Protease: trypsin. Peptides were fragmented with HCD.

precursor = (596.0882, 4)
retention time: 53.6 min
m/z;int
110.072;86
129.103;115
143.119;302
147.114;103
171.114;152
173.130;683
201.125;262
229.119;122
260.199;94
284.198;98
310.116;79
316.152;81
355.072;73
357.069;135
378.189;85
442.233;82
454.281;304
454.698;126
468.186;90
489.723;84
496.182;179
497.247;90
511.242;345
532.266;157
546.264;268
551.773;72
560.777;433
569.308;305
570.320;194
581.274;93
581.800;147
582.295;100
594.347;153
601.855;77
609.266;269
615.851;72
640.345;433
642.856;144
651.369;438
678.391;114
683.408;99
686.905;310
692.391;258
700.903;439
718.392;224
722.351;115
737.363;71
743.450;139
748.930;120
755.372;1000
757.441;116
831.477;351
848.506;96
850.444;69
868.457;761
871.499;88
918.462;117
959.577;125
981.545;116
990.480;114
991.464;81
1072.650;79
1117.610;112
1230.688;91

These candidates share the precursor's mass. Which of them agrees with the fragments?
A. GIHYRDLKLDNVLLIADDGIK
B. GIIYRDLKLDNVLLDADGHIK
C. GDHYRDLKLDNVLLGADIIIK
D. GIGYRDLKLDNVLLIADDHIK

B: GIIYRDLKLDNVLLDADGHIK. The b and y ion matches total 3 for A, 20 for B, 3 for C and 3 for D.

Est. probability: 0.99
Peak assignments: 110.07 = Imm-H, 129.10 = y1-H2O, 143.12 = a2, 147.11 = y1, 171.11 = b2, 201.13 = int. DL-CO, 229.12 = int. DL, 260.20 = y2, 284.20 = b3, 310.12 = int. DGH, 378.19 = y7^2, 442.23 = int. LDNV, 454.28 = y4, 569.31 = y5, 594.35 = b10^2, 640.35 = y6, 642.86 = b11-NH3^2, 651.37 = b11^2, 692.39 = b12-NH3^2, 700.90 = b12^2, 718.39 = b6, 737.36 = y7-H2O, 748.93 = b13-NH3^2, 755.37 = y7, 757.44 = b13^2, 831.48 = b7, 850.44 = y8-H2O, 868.46 = y8, 871.50 = b15^2, 959.58 = b8, 981.55 = y9, 1072.65 = b9